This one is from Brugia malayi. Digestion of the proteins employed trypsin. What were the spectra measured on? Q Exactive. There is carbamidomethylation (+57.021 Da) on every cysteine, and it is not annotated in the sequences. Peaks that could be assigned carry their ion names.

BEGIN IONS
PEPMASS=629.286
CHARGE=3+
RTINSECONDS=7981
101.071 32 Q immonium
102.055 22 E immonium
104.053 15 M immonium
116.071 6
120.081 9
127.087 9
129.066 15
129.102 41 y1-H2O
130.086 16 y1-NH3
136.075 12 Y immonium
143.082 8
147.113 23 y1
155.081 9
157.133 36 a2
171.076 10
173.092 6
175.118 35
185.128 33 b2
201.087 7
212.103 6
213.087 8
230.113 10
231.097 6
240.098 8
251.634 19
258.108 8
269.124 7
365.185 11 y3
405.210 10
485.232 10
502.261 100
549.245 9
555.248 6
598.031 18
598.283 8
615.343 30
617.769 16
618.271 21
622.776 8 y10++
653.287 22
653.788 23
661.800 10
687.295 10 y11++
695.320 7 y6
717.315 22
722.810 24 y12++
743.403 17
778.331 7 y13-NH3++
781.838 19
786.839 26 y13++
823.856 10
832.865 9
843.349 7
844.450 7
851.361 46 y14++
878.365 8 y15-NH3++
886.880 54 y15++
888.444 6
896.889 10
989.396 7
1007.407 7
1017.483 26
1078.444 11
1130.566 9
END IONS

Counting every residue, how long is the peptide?
16 residues in total.

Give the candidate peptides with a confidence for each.
LAEQAERYDDMAQSMK
Match confidence: almost certain

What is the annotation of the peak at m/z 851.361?
Peak m/z 851.361 -> y14++: the last 14 residues (EQAERYDDMAQSMK), charge 2+.

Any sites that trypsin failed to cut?
Missed after R7; count 1.

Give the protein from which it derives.
14-3-3-like protein 2, putative (bma-ftt-2.1, A0A0K0JZS8), residues 14 to 29 (shared; other genes: 3).